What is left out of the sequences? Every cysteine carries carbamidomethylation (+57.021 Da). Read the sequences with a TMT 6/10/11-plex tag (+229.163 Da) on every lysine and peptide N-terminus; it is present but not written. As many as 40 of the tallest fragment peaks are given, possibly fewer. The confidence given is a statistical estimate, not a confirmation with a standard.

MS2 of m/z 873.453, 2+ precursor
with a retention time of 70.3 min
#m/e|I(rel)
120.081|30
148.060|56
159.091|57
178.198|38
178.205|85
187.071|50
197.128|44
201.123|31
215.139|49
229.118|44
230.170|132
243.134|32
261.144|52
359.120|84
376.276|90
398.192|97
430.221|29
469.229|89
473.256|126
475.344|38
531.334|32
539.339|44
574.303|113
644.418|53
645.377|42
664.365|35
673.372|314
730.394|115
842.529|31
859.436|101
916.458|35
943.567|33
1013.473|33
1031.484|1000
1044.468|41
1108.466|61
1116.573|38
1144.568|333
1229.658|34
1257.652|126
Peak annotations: 148.060 y1 +E, 261.144 y2 +L, 473.256 b3 +AGD, 574.303 b4 +T, 673.372 b5 +V, 730.394 b6 +G, 859.436 b7 +E, 916.458 b8 +G, 1031.484 b9 +D, 1144.568 b10 +L, 1257.652 b11 +L, 243.134 y2-H2O, 1013.473 b9-H2O, 645.377 a5, 1116.573 a10, 1229.658 a11, 187.071 int GE, 201.123 int TV, 229.118 int DL, 359.120 int GEGD, 230.170 tag ion
Possible sequences:
1. AGDTVGEGDLLVELE 0.99
Mods: only the fixed ones
Monoisotopic mass: 1744.8934 Da
Explained intensity: 75%
Cleavages seen: 11 of 14
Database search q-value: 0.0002
Organism: Mus musculus
Measured neutral mass: 1744.891 Da
Stretches of unproven order: A1-D3, V12-E13

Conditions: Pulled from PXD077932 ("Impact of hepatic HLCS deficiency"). Sample origin: Mus musculus. The sample: run type: fraction series; material: liver; genotype: Hlcs floxed; time: 24 h fasted; tmt mix: eGFP-injected control and iCre-injected Hlcs liver knockout; fraction: 6. The digest was prepared with trypsin. MS/MS on Orbitrap Fusion Lumos, fragmentation by HCD.